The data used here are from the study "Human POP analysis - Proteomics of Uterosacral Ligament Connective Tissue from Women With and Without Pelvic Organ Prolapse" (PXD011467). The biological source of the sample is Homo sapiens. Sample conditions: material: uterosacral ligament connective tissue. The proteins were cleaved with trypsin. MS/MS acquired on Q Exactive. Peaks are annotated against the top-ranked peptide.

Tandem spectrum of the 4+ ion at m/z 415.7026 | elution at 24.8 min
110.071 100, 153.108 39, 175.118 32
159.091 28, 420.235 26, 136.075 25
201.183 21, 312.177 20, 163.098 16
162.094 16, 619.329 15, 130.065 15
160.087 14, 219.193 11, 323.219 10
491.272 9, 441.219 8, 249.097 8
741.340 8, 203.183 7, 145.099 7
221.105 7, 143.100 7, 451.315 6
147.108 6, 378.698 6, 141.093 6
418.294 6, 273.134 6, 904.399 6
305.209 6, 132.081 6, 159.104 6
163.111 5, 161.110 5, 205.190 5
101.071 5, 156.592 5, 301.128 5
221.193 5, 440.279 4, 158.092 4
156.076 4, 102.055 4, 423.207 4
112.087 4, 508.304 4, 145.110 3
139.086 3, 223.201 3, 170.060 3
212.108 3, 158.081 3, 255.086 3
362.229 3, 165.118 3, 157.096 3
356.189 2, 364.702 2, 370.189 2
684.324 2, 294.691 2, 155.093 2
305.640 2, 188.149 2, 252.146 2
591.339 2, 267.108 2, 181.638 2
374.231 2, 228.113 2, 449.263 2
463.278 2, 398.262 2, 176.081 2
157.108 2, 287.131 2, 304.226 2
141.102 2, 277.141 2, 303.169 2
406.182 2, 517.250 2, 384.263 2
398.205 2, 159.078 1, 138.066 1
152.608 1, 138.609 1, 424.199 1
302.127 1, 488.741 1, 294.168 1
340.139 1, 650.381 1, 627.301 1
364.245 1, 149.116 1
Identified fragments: 175.12 = y1 +R; 312.18 = y2 +H; 156.59 = y2++; 441.22 = y3 +E; 627.30 = y4 +W; 684.32 = y5 +G; 741.34 = y6 +G; 904.40 = y7 +Y; 420.24 = b1 +(itraq8)-D; 491.27 = b2 +A; 619.33 = b3 +Q; 378.70 = b4++ +H; 488.74 = b6++ +YG; 517.25 = b7++ +G; 157.11 = y1-H2O; 158.09 = y1-NH3; 294.17 = y2-H2O; 423.21 = y3-H2O; 424.20 = y3-NH3; 212.11 = y3-H2O++; 305.64 = y4-NH3++; 370.19 = b4-NH3++; 463.28 = a2; 591.34 = a3; 249.10 = internal EH-H2O; 267.11 = internal EH; 273.13 = internal HY-CO; 301.13 = internal HY; 101.07 = Q immonium; 102.06 = E immonium; 110.07 = H immonium; 112.09 = R-NH3 immonium; 136.08 = Y immonium; 159.09 = W immonium; 305.21 = tag ion
Call: (itraq8)-DAQHYGGWEHR (99%)
Modified residues: an iTRAQ 8-plex tag on the N-terminus; Formula: C66[13C]7H102N23[15N]O21; Error: -2.6 ppm; Intensity explained: 53%; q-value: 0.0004; From protein: Neutral alpha-glucosidase AB (GANAB, Q14697); Location: 559-569; Organism: Homo sapiens; Neutral mass: 1658.781 Da